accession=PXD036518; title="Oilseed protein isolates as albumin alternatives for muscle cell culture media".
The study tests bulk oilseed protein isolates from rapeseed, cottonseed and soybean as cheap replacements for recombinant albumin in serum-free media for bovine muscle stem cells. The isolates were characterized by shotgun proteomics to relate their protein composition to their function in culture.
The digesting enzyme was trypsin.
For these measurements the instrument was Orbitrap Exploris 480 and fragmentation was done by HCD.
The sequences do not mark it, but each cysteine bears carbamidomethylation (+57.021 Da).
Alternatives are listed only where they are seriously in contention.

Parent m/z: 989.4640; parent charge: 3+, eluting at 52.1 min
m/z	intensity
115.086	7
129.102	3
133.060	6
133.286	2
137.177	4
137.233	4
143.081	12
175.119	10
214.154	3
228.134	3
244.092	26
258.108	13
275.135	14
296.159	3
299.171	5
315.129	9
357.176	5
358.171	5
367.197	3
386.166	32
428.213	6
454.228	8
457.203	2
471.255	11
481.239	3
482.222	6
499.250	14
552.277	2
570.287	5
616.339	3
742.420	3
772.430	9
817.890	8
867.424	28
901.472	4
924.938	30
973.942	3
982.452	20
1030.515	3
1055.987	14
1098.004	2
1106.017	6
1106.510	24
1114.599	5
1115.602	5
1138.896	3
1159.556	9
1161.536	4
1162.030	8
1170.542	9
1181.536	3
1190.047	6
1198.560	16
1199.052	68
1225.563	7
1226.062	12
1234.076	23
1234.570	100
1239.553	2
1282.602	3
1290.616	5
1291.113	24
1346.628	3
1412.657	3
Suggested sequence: AADQIAGQTFN(deam)DVGRFDEEEGVVNVER
Certainty: high
Modified residues: deamidation on N11
Mass error: +0.4 ppm
Explained intensity: 81%
Bonds covered: 19 of 26
Protein match: Late embryogenesis abundant protein ECP63-like domain-containing protein (LOC100786618, I1L957)
Position in protein: 420-446
Observed mass: 2965.370 Da
Order taken from the database: G14-D17, G21-V22, N24-E26
Fragment assignments:
115.086	7	a2
129.102	3	?
133.060	6	?
133.286	2	?
137.177	4	?
137.233	4	?
143.081	12	b2
175.119	10	y1
214.154	3	?
228.134	3	?
244.092	26	internal DQ
258.108	13	b3
275.135	14	?
296.159	3	?
299.171	5	?
315.129	9	internal ADQ
357.176	5	internal DQI
358.171	5	a4
367.197	3	?
386.166	32	b4
428.213	6	internal ADQI
454.228	8	?
457.203	2	?
471.255	11	a5
481.239	3	b5-H2O
482.222	6	b5-NH3
499.250	14	b5
552.277	2	b6-H2O
570.287	5	b6
616.339	3	y5
742.420	3	?
772.430	9	y7
817.890	8	y14 2+
867.424	28	y15 2+
901.472	4	y8
924.938	30	y16 2+
973.942	3	y17-NH3 2+
982.452	20	y17 2+
1030.515	3	y9
1055.987	14	y18 2+
1098.004	2	y19-NH3 2+
1106.017	6	?
1106.510	24	y19 2+
1114.599	5	?
1115.602	5	?
1138.896	3	?
1159.556	9	y10
1161.536	4	y20-H2O 2+
1162.030	8	y20-NH3 2+
1170.542	9	y20 2+
1181.536	3	?
1190.047	6	y21-H2O 2+
1198.560	16	?
1199.052	68	y21 2+
1225.563	7	b23 2+
1226.062	12	y22-NH3 2+
1234.076	23	?
1234.570	100	y22 2+
1239.553	2	?
1282.602	3	?
1290.616	5	?
1291.113	24	y23 2+
1346.628	3	y24-NH3 2+
1412.657	3	y25 2+